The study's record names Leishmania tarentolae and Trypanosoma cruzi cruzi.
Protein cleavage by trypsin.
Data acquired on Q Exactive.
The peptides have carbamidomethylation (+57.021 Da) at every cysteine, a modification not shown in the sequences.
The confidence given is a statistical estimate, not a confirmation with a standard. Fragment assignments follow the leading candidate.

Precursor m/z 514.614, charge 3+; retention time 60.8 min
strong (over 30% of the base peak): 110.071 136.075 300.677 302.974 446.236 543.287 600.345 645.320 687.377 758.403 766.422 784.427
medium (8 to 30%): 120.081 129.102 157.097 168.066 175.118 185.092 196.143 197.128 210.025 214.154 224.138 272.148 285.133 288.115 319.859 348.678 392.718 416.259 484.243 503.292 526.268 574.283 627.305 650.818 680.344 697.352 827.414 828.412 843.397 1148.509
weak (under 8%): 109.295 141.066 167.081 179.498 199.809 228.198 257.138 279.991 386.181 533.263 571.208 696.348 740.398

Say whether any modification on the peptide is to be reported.
No.

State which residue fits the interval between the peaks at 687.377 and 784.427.
Difference 97.050, in line with proline (P) (residue mass 97.053).

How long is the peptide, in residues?
Residues: 14.

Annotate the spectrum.
y1 175.12, y3 416.26, y4 503.29, y5 600.35, y5++ 300.68, y6 687.38, y7 784.43, y7++ 392.72, b5 574.28, b6 645.32, b7 758.40, y7-H2O 766.42, b6-H2O 627.31, b7-H2O 740.40

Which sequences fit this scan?
KTQSEALPSPSLQR
Match probability: 99%
Probable second peptide in the scan: QLYATHFHPPSSR, charge 3, m/z 514.26; its peaks: y4 446.24, y5 543.29, y6 680.34, y7 827.41